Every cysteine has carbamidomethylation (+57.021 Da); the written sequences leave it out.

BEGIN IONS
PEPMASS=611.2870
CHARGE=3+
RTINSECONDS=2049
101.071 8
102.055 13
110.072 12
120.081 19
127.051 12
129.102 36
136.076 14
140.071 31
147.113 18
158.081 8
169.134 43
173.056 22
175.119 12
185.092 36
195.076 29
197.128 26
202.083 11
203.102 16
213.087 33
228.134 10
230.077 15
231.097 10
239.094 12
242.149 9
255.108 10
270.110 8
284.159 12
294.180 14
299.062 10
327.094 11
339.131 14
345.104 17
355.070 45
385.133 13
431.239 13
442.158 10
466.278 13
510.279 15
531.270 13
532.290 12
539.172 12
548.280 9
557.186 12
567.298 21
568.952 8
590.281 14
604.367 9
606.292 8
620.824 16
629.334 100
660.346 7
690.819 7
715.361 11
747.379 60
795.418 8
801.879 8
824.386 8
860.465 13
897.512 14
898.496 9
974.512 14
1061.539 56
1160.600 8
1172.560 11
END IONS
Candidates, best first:
* ETGDGDPVSNISQTHFK 0.99
Mods: none
Chemical formula: C77H118N22O30
Share of listed intensity explained: 62%
Taxon: Homo sapiens
Order not fixed by the main ion series: E1-T2, G3-D4, G5-D6
Labelled peaks:
629.33	y11^2
747.38	y6
1061.54	y9
169.13	internal PV-28
129.10	y1-18
213.09	b2-18
197.13	internal PV
173.06	internal GD
120.08	imm F
147.11	y1
345.10	internal GDGD
203.10	a2
620.82	y11-17^2
230.08	internal GDG
974.51	y8
294.18	y2
385.13	b4-18
531.27	y9^2
102.06	a1
431.24	y3
860.47	y7
557.19	b6-18
532.29	y4
284.16	internal PVS
110.07	imm H
715.36	y13^2
202.08	internal SN
442.16	b5-18
228.13	internal NI
231.10	b2
1160.60	y10
101.07	imm Q
270.11	b3-18
660.35	y5

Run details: Sample species: Homo sapiens. Conditions of this sample: strain: HEK293T; medium: DMEM with 10% fetal calf serum and 2 mM glutamine; method: Q Exactive, HCD, label-free. The proteins underwent trypsin digestion. The data were collected using HCD fragmentation.